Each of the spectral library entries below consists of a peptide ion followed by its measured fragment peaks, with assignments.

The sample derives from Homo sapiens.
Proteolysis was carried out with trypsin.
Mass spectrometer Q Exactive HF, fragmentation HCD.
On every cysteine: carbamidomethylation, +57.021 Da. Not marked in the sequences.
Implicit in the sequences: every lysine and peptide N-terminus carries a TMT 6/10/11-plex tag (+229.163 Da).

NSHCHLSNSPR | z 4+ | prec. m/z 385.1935
110.072 999 = imm. H
111.056 22
112.087 43 = imm. R-NH3
115.087 41
116.071 41
132.081 26
133.043 73 = imm. C(cam)
140.082 39
158.092 115 = y1-NH3
159.092 134
167.055 42
173.150 35
175.119 277 = y1
176.160 21
179.093 56
202.082 37 = internal SN
207.088 22 = internal SH-H2O
209.390 50
221.084 37
225.043 163
225.098 25 = internal SH
230.170 204 = intact tag
239.095 119
245.124 24
252.091 28
253.075 68
255.145 142 = y2-NH3
262.151 188
270.102 74 = internal HC-CO
270.658 103
272.172 144 = y2
273.801 23
274.129 23
279.805 129
281.070 25
293.169 39
298.097 56 = internal HC
299.062 42
324.166 23
339.234 53
344.212 90 = b1
350.674 68
359.204 72 = y3
364.672 47 = b4++
367.229 124
399.210 23
403.249 44 = a2
413.235 24 = b2-H2O
419.203 173
431.245 104 = b2
433.201 50 = b5++
456.235 39
464.210 32
473.247 96 = y4
504.288 33
540.310 66 = a3
543.252 25 = y5-NH3
560.279 130 = y5
568.305 181 = b3
585.332 26
637.326 72
650.289 36
700.340 99 = a4
728.336 136 = b4
Probability correct: 99%

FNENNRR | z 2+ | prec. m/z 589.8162
110.072 62
112.087 165 = imm. R-NH3
115.087 51
116.071 104
120.081 46 = imm. F
157.109 82 = y1-H2O
158.093 134 = y1-NH3
175.119 999 = y1
175.156 35
176.160 60
186.153 41
188.160 104
208.858 99
208.866 70
208.872 75
208.877 71
208.882 49
230.170 486 = intact tag
349.243 111 = a1
377.239 161 = b1
403.205 46
482.247 33
491.282 219 = b2
499.274 40
502.759 42 = b6++
511.272 56
511.765 390
525.255 40
542.280 108 = y4-NH3
559.306 32 = y4
559.800 157
572.790 32
581.302 231 = parent-NH3++
592.328 107 = a3
620.325 186 = b3
706.373 38 = a4
734.366 128 = b4
751.392 43
785.366 35 = y6-NH3
793.360 39
803.387 37
820.415 34 = a5
831.384 37 = b5-NH3
847.382 65
847.429 33
848.413 125 = b5
850.388 40
864.397 39
865.395 86
865.437 160
867.406 84
943.443 55
945.462 42
960.466 62
961.466 110
962.492 102
963.480 66
978.474 37
987.487 33 = b6-NH3
1003.471 64
1004.470 75
1006.480 84
1021.587 37
1023.514 32
Probability correct: 99%

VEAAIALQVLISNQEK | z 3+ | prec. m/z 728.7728
110.072 80
120.081 266
132.081 65
136.076 104
155.081 119
157.134 66 = internal AI-CO
159.092 252
175.119 39
183.149 53
185.128 140 = internal AI
188.160 42
200.139 56
201.123 47 = internal IS
213.087 78
217.134 106
230.170 509 = intact tag
230.177 231
242.150 128 = internal LQ
245.128 96
268.166 52
304.370 40
313.187 47 = internal ALQ
329.238 42 = b1
357.223 133
376.276 337 = y1
384.297 173
392.742 221
429.272 79
449.284 79
455.333 110
458.281 90 = b2
487.308 38 = y2-H2O
505.319 188 = y2
513.339 54
528.342 104
529.318 143 = b3
572.359 41 = a4
600.356 656 = b4
602.401 83
616.351 64 = y3-NH3
633.378 102 = y3
642.383 252
648.344 60
669.456 39
685.445 52 = a5
686.414 41
713.439 745 = b5
730.392 50 = y4-NH3
741.452 87
747.421 86 = y4
761.429 61
762.431 76
772.506 59
784.476 999 = b6
817.425 44 = y5-NH3
834.451 217 = y5
869.560 177
870.494 183
897.562 184 = b7
930.509 40 = y6-NH3
947.537 121 = y6
1025.620 125 = b8
1061.622 38
1086.620 45
Probability correct: 99%